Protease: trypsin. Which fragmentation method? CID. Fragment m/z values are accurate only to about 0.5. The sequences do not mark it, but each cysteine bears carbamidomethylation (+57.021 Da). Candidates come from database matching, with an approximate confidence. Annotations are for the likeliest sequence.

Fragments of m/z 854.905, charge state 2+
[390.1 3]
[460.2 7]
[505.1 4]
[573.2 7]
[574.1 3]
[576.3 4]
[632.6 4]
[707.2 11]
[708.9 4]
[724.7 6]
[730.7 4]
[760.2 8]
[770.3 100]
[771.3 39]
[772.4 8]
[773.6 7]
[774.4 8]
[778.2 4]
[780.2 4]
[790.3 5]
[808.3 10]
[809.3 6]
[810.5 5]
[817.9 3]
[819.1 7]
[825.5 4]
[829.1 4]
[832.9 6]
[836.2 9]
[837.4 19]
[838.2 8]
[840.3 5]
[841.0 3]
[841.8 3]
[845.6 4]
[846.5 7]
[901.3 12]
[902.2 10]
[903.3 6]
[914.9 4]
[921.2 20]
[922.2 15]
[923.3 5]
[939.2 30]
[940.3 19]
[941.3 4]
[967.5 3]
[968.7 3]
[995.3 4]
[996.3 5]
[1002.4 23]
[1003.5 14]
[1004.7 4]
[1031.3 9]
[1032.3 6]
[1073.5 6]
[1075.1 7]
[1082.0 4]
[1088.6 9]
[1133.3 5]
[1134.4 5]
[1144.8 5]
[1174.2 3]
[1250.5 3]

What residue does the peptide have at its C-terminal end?
It is arginine (R).

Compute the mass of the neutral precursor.
It comes to 1707.795 Da, via (m/z − 1.00728) × 2.

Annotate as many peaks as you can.
770.3 is y8 | 771.3 is y8+i | 939.2 is b8 | 1002.4 is y10 | 921.2 is b8-H2O | 940.3 is b8+i | 922.2 is b8-H2O+i | 1003.5 is y10+i | 901.3 is y9 | 707.2 is b6 | 808.3 is b7 | 460.2 is y4 | 809.3 is b7+i | 790.3 is b7-H2O | 576.3 is b5 | 505.1 is b4 | 780.2 is a7 | 390.1 is b3

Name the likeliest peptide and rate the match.
LFEDAMTMPGGVGEVR
Chance of being right: 0.99

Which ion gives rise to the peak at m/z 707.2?
For m/z 707.2, the assignment is b6: the first 6 residues (LFEDAM), charge 1+.